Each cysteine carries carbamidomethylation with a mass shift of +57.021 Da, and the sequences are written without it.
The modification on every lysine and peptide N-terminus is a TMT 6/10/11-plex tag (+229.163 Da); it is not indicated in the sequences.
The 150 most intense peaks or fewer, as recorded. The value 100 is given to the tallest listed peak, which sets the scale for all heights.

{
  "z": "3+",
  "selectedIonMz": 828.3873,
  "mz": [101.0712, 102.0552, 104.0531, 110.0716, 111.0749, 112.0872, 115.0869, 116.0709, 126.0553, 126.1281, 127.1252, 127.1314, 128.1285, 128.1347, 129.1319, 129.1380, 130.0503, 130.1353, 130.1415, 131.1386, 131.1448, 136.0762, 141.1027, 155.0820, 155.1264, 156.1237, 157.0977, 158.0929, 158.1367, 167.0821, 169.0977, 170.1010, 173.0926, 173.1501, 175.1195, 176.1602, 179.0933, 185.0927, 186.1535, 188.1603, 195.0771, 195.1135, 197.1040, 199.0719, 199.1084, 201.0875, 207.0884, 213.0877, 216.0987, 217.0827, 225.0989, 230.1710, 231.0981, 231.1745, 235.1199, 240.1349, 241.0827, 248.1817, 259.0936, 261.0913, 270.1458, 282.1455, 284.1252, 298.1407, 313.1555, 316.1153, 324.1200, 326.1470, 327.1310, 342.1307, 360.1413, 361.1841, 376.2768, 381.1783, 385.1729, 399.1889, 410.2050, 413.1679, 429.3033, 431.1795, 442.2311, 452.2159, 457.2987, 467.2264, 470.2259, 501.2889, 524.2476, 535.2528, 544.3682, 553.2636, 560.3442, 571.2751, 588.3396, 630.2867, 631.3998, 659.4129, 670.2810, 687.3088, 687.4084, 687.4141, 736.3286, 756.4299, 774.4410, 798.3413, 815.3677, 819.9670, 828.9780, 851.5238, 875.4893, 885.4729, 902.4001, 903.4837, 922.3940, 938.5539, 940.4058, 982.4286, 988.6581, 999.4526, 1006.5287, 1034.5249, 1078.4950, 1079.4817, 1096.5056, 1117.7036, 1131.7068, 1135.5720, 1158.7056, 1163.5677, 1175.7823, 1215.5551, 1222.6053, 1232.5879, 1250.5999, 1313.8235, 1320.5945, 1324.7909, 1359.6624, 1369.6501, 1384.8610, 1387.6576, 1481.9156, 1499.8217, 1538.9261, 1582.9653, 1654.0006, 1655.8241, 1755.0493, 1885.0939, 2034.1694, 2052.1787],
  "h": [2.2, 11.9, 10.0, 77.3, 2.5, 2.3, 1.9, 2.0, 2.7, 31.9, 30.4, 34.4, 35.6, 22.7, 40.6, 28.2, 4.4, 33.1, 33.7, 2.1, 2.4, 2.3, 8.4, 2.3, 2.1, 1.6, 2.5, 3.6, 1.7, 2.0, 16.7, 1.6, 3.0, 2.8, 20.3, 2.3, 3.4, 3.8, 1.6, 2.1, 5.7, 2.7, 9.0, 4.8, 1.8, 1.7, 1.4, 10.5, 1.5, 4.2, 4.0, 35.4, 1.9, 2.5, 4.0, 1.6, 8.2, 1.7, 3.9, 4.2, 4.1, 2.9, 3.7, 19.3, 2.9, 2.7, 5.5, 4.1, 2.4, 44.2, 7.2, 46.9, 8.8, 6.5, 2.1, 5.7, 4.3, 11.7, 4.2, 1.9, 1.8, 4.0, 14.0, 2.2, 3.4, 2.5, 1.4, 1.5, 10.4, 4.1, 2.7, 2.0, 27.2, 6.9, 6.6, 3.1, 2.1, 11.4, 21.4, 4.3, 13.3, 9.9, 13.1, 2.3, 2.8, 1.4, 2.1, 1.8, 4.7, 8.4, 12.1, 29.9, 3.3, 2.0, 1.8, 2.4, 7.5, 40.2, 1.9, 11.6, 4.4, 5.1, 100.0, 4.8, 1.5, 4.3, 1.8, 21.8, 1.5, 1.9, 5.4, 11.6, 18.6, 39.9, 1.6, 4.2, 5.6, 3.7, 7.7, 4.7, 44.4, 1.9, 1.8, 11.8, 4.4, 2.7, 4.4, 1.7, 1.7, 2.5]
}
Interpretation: GGLMVSEMESHPPSQGPGDGER - firm
Molecular formula: C99[13C]4H164N29[15N]O37S2 | Theoretical neutral mass: 2482.1420 Da | Precursor error: -0.8 ppm | Share of listed intensity explained: 69% | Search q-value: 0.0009 | Measured neutral mass: 2482.140 Da
Ion assignments: 101.07 -> immonium Q | 102.06 -> immonium E | 104.05 -> immonium M | 110.07 -> immonium H | 111.07 -> immonium H iso1 | 112.09 -> immonium R-NH3 | 126.13 -> reporter | 127.13 -> reporter | 127.13 -> reporter | 128.13 -> reporter | 128.13 -> reporter | 129.13 -> reporter | 129.14 -> reporter | 130.14 -> reporter | 130.14 -> reporter | 131.14 -> reporter | 131.14 -> reporter | 155.08 -> internal GP | 157.10 -> internal PS-CO | 158.09 -> y1-NH3 | 167.08 -> internal PS-H2O | 175.12 -> y1 | 185.09 -> internal PS | 195.11 -> internal PP | 197.10 -> internal SH-CO | 199.07 -> internal SE-H2O | 207.09 -> internal SH-H2O | 216.10 -> internal SQ | 217.08 -> internal SE | 225.10 -> internal SH | 230.17 -> tag ion | 231.17 -> tag ion iso1 | 235.12 -> internal HP | 261.09 -> internal EM | 282.15 -> internal PPS | 327.13 -> internal GPGD | 361.18 -> y3 | 410.21 -> internal PPSQ | 429.30 -> a3 | 457.30 -> b3 | 467.23 -> internal PPSQG | 524.25 -> internal PSQGPG | 560.34 -> a4 | 588.34 -> b4 | 630.29 -> y6 | 659.41 -> a5 | 670.28 -> y7-NH3 | 687.31 -> y7 | 687.41 -> b5 | 756.43 -> b6-H2O | 774.44 -> b6 | 798.34 -> y8-NH3 | 815.37 -> y8 | 875.49 -> a7 | 885.47 -> b7-H2O | 902.40 -> y9 | 903.48 -> b7 | 982.43 -> y10-NH3 | 999.45 -> y10 | 1006.53 -> a8 | 1034.52 -> b8 | 1078.50 -> y11-H2O | 1079.48 -> y11-NH3 | 1096.51 -> y11 | 1135.57 -> a9 | 1163.57 -> b9 | 1215.56 -> y12-H2O | 1222.61 -> a10 | 1232.59 -> b10-H2O | 1250.60 -> b10 | 1320.59 -> y13 | 1359.66 -> a11 | 1369.65 -> b11-H2O | 1387.66 -> b11

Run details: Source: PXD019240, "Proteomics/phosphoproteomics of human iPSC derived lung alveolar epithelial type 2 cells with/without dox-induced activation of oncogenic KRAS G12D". Material from Homo sapiens was analysed. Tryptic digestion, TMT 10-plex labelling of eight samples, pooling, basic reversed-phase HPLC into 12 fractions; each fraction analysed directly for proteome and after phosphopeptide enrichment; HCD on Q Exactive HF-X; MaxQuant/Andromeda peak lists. The sample: strain: iPSC line with NKX2-1 GFP and SFTPC tdTomato reporters; material: iPSC-derived alveolar epithelial type 2 cells; genotype: doxycycline-inducible KRAS G12D in AAVS1; extract: whole proteome; tmt mix: doxycycline vs vehicle. Digestion protease: trypsin. MS instrument: Q Exactive HF-X. Where isotope peaks gave a fragment's charge, it was converted to its singly charged m/z.